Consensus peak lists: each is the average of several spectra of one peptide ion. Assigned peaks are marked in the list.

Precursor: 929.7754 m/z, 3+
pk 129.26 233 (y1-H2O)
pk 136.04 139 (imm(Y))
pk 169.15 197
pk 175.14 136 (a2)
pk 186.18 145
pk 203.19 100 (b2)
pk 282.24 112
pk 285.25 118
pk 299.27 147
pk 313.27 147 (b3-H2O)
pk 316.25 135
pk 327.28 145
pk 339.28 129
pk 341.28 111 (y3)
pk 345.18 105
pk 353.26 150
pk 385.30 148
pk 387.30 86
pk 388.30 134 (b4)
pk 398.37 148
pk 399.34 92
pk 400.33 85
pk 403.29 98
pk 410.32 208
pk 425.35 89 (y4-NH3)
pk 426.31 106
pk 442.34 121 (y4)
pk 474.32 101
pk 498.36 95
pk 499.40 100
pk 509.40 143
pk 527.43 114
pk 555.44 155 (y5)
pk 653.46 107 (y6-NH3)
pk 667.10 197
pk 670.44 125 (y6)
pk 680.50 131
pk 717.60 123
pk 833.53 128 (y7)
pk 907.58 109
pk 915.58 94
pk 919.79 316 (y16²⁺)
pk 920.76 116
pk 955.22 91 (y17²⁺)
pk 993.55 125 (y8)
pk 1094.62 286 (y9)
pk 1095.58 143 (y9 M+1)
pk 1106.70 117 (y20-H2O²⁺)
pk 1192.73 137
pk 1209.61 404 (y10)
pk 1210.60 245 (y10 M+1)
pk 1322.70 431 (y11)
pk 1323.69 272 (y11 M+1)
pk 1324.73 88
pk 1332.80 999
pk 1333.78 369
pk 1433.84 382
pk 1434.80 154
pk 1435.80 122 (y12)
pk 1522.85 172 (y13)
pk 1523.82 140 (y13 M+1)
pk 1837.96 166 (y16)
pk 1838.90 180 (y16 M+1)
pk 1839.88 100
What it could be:
1. AMQGLGYSAAPAFSILDTC(cam)YDLTGHK, 99%
Mods: carbamidomethylation on C19 | Molecular formula: C123H187N31O39S2 | Calculated monoisotopic mass: 2786.3044 Da | Share of listed intensity explained: 46% | Bonds covered: 15 of 25 | Residues the ladder does not order: A1-M2, Q3-G4, L5-A9, P11-F13, G24-K26

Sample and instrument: Sample from Zea mays. Fragmented using HCD. Low-resolution MS/MS; allow 0.5 m/z on fragment masses.